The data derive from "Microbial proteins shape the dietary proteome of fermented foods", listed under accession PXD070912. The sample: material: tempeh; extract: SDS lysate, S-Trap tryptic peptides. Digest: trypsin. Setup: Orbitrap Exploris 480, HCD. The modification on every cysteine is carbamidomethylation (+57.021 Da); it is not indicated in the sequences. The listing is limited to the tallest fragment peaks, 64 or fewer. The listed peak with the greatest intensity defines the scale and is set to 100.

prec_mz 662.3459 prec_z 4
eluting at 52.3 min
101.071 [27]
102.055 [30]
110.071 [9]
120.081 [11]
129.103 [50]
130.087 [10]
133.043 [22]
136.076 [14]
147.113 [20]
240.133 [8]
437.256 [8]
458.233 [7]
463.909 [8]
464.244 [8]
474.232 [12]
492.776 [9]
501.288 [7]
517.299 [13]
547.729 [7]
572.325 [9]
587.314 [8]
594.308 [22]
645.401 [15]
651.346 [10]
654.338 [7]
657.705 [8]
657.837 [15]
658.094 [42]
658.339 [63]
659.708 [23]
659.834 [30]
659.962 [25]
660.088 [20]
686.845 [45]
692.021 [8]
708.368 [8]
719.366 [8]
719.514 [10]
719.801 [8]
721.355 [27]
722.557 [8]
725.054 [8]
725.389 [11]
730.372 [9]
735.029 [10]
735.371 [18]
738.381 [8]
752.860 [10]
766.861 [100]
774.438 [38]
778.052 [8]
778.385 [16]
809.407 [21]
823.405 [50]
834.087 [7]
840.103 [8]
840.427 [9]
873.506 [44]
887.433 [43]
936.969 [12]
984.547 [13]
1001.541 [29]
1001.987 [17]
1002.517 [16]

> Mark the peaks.
  147.113 y1
  517.299 y4
  645.401 y5
  774.438 y6
  873.506 y7
  437.256 y7++
  501.288 y8++
  725.054 y18+++
  474.232 b4
  587.314 b5
  594.308 b10++
  658.339 b11++
  686.845 b12++
  458.233 b12+++
  766.861 b13++
  823.405 b14++
  887.433 b15++
  936.969 b16++
  834.087 b21+++
  129.103 y1-H2O
  130.087 y1-NH3
  984.547 y8-NH3
  492.776 y8-NH3++
  657.837 precursor-H2O++++
  658.094 precursor-NH3++++
  101.071 imm. Q
  102.055 imm. E
  133.043 imm. C(cam)
  725.389 y18+++ iso1

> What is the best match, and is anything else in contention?
  TRTDLLSREDQGCIQVEKLQEK (99%)

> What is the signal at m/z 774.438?
m/z 774.438 represents y6, namely the last 6 residues (EKLQEK), charge 1+.